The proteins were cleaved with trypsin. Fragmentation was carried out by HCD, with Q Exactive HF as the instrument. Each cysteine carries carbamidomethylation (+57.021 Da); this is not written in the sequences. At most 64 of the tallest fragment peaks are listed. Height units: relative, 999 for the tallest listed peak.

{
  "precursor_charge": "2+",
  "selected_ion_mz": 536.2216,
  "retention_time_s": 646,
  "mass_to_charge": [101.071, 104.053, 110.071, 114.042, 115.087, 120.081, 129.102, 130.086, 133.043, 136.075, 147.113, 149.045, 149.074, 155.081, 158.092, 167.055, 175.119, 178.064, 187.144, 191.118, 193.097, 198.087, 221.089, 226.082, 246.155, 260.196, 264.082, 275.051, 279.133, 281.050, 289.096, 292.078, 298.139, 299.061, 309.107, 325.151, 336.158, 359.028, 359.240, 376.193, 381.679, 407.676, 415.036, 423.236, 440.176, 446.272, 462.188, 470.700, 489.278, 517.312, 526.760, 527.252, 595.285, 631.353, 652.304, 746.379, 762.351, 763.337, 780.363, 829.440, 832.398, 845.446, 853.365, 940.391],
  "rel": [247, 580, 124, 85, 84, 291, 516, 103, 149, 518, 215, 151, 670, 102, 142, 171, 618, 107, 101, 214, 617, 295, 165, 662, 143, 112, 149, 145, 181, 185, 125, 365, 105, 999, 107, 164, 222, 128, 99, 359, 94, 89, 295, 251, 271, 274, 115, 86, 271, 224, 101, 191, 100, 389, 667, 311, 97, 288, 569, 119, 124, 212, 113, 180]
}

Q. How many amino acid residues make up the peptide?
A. 9 amino acid residues.

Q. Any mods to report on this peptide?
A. No, nothing to report.

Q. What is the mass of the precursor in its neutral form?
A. The calculation (m/z − 1.00728) × 2 returns 1070.429 Da.

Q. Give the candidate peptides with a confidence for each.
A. MCQGGDFTR
Match confidence: secure
Close rivals: none

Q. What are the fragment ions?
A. 101.071 immonium Q, 104.053 immonium M, 120.081 immonium F, 133.043 immonium C(cam), 158.092 y_1-NH3, 175.119 y_1, 264.082 a_2, 292.078 b_2, 381.679 y_7-H2O++, 423.236 y_3, 462.188 y_8-NH3++, 470.700 y_8++, 595.285 y_5, 652.304 y_6, 762.351 y_7-H2O, 763.337 y_7-NH3, 780.363 y_7, 940.391 y_8

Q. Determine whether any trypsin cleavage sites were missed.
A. No missed sites.

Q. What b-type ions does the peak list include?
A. b2.

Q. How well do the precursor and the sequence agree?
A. Referenced to the computed m/z of 536.2210, the error is +1.2 ppm.

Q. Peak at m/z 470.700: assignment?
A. mz=470.700; ion=y_8++; description=the last 8 residues (CQGGDFTR), charge 2+